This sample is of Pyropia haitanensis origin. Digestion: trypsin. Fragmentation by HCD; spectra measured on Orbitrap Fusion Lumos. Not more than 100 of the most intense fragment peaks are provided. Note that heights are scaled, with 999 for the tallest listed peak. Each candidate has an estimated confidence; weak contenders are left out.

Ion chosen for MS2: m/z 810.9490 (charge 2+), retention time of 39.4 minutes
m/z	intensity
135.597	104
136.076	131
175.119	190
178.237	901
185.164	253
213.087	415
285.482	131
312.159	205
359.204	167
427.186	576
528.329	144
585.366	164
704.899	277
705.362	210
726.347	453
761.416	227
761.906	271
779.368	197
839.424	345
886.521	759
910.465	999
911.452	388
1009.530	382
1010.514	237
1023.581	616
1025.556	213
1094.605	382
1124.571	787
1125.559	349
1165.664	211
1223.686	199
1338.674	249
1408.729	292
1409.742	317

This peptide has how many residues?
It contains 16 residues.

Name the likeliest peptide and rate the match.
VLGGEAAHGMLILSPR, secure

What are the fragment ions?
175.119  y1
359.204  y3
585.366  y5
886.521  y8
1023.581  y9
1094.605  y10
1165.664  y11
1408.729  y14
761.416  y15++
185.164  a2
1409.742  y14 13C

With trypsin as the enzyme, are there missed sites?
Zero missed sites.

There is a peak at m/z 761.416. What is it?
Identity of m/z 761.416: y15++ - the last 15 residues (LGGEAAHGMLILSPR), charge 2+.

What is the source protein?
Uncharacterized protein (I4F81_001410, A0ACC3BLI4, Pyropia yezoensis), residues 262 to 277.